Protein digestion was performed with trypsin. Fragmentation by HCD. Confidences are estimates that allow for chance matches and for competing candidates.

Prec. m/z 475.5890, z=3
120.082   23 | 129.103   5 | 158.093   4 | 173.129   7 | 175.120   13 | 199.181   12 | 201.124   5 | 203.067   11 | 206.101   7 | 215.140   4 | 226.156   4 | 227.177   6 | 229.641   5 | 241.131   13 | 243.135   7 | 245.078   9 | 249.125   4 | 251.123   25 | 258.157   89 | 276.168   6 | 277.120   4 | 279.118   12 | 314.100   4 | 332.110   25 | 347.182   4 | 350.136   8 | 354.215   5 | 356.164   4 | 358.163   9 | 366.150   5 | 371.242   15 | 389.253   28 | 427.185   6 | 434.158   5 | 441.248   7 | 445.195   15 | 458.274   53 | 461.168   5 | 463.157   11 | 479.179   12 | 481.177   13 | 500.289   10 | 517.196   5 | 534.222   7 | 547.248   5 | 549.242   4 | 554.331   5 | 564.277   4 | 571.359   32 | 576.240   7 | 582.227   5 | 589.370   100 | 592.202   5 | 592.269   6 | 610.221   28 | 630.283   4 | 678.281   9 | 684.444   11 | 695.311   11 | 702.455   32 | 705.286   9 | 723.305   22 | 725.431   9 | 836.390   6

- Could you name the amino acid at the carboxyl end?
  Arginine, symbol R.

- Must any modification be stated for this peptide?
  Modifications to report: none.

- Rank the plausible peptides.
  1. MFSDEILLSLTR | 99%

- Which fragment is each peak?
  175.120 -> y1 | 276.168 -> y2 | 389.253 -> y3 | 589.370 -> y5 | 702.455 -> y6 | 279.118 -> b2 | 366.150 -> b3 | 481.177 -> b4 | 610.221 -> b5 | 723.305 -> b6 | 836.390 -> b7 | 158.093 -> y1-NH3 | 258.157 -> y2-H2O | 371.242 -> y3-H2O | 458.274 -> y4-H2O | 229.641 -> y4-H2O²⁺ | 571.359 -> y5-H2O | 684.444 -> y6-H2O | 251.123 -> a2 | 582.227 -> a5 | 695.311 -> a6 | 173.129 -> int. LS-CO | 199.181 -> int. IL-CO | 201.124 -> int. LS | 203.067 -> int. SD | 215.140 -> int. LT | 227.177 -> int. IL | 243.135 -> int. EI | 245.078 -> int. DE | 314.100 -> int. SDE-H2O | 332.110 -> int. SDE | 350.136 -> int. FSD | 358.163 -> int. DEI | 445.195 -> int. SDEI | 479.179 -> int. FSDE | 120.082 -> immonium F

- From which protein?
  Protein O-glucosyltransferase 3 (POGLUT3, Q7Z4H8), residues 216 to 227.

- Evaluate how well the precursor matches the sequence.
  Using the theoretical m/z of 475.5866, one obtains an error of +5.0 ppm.